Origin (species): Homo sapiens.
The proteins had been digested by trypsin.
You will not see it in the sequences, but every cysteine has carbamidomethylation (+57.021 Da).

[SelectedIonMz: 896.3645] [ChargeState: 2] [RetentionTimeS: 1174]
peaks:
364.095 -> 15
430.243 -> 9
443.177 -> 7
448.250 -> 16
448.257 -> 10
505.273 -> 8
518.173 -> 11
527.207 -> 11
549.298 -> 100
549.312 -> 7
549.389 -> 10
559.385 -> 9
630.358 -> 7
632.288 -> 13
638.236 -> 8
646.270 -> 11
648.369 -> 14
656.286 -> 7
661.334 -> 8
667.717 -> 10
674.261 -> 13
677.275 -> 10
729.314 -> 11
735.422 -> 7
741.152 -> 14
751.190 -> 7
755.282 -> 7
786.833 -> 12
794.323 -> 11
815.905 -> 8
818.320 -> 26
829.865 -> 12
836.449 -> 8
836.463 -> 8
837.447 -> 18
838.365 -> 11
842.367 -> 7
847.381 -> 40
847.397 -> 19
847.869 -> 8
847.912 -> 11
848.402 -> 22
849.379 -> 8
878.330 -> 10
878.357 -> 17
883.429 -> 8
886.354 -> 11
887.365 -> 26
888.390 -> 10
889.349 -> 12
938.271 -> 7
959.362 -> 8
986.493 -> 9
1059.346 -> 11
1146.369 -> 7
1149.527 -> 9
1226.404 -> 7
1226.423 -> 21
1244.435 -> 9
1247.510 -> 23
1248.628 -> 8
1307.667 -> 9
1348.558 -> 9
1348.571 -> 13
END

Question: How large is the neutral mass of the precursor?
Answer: It is 1790.714 Da, since (m/z − 1.00728) × 2 gives that value.

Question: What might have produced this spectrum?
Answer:
  GVDDGTES[Phospho]DTSVTATTR (good, 95%)

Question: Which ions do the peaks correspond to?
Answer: 430.243 -> y4-H2O, 448.250 -> y4, 527.207 -> b6-H2O, 549.298 -> y5, 630.358 -> y6-H2O, 646.270 -> a7, 648.369 -> y6, 674.261 -> b7, 818.320 -> y15++, 836.449 -> y8, 847.381 -> p-H3PO4++, 887.365 -> p-H2O++, 938.271 -> b9-H2O, 959.362 -> b10-H3PO4, 1149.527 -> y11-H3PO4, 1247.510 -> y11, 1348.558 -> y12